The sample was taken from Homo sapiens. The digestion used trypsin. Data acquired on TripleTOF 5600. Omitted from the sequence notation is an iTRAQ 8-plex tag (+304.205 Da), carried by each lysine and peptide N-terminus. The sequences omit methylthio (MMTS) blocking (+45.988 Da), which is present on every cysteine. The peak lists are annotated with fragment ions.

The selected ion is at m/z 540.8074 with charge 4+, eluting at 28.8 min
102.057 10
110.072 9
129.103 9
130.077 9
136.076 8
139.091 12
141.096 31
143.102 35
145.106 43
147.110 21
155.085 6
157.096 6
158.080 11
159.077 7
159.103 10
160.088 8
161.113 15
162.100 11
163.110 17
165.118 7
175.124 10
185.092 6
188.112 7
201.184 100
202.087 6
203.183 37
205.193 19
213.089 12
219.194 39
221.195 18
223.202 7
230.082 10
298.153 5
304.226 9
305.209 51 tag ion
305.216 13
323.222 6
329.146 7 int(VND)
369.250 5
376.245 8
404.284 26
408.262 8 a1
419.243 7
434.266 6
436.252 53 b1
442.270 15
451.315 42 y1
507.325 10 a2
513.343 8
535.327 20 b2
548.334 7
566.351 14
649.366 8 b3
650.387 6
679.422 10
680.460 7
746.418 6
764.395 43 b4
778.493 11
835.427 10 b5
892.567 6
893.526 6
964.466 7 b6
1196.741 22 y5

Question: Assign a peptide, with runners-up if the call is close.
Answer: MVNDAEPDTKK 99%